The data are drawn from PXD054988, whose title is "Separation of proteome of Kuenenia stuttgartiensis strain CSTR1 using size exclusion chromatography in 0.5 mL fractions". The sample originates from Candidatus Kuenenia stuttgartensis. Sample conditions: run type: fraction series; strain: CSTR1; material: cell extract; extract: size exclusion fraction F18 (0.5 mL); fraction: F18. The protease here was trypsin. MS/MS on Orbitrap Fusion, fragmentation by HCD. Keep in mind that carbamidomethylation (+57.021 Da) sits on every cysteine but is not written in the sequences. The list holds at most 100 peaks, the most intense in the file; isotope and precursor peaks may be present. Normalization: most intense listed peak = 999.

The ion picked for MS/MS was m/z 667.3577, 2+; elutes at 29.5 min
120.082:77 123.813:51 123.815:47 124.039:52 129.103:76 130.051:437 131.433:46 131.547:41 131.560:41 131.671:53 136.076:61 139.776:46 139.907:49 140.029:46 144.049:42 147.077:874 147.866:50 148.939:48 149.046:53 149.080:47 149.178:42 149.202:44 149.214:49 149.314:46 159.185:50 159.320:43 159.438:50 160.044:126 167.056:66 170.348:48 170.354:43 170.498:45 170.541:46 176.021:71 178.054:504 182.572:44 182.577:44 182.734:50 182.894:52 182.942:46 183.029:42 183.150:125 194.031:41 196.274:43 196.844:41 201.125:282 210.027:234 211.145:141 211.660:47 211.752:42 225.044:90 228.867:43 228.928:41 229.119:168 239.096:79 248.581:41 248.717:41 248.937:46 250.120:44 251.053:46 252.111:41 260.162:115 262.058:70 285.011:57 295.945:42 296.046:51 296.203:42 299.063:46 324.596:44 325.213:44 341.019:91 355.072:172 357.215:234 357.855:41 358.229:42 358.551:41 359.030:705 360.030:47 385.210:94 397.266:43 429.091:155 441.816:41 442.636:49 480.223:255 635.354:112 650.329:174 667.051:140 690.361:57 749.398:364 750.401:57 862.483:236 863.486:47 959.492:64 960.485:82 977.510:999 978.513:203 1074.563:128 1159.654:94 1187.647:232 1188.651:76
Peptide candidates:
1. DIVGIHNLDPLQ (very strong)
PTMs: none; Formula: C59H96N16O19; Monoisotopic mass: 1332.7038 Da; Precursor error: -2.2 ppm; Backbone bonds with an ion: 8 of 11; Taxon: Kuenenia stuttgartiensis; Precursor neutral mass: 1332.701 Da
Annotated peaks: 977.510 b(9) | 147.077 y(1) | 130.051 y(1)-NH3 | 749.398 b(7) | 201.125 a(2) | 480.223 int. HNLD | 862.483 b(8) | 357.215 y(3) | 1187.647 b(11) | 978.513 b(9)+i | 229.119 b(2) | 211.145 int. PL | 1074.563 b(10) | 183.150 int. PL-CO | 260.162 y(2) | 635.354 b(6) | 1159.654 a(11) | 385.210 b(4) | 960.485 b(9)-NH3 | 1188.651 b(11)+i | 959.492 b(9)-H2O | 750.401 b(7)+i | 863.486 b(8)+i | 252.111 int. HN